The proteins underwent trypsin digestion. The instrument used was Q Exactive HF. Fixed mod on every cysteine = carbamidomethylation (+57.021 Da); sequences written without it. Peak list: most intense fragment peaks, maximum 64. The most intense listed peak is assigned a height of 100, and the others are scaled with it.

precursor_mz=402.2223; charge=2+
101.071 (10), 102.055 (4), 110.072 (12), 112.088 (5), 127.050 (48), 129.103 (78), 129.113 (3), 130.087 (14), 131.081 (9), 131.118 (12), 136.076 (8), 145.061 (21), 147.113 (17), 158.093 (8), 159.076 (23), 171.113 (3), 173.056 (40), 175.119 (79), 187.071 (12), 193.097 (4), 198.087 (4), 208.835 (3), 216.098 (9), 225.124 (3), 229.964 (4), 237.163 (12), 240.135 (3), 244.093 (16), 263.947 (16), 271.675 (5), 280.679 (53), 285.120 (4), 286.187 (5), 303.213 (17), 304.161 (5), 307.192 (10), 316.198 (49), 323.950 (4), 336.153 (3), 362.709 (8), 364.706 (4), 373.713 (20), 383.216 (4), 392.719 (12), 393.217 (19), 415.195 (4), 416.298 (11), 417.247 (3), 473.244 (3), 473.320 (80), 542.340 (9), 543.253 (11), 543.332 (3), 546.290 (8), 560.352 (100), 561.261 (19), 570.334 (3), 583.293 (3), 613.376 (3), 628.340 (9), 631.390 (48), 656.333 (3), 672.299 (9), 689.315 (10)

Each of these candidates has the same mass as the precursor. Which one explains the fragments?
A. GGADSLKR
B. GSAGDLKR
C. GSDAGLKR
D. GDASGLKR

Pick D, GDASGLKR. The counts of b and y ions that match are 4 for A, 6 for B, 7 for C and 12 for D.

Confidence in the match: 99%
Fragment ions:
175.119,y1 +R
303.213,y2 +K
416.298,y3 +L
473.320,y4 +G
237.163,y4^2+
560.352,y5 +S
280.679,y5^2+
631.390,y6 +A
316.198,y6^2+
373.713,y7^2+ +D
173.056,b2 +GD
244.093,b3 +A
158.093,y1-NH3
286.187,y2-NH3
542.340,y5-H2O
271.675,y5-H2O^2+
613.376,y6-H2O
307.192,y6-H2O^2+
364.706,y7-H2O^2+
145.061,a2
216.098,a3
393.217,precursor-H2O^2+
131.081,int. AS-CO
159.076,int. AS
171.113,int. GL
187.071,int. DA
112.088,imm R-NH3
129.113,imm R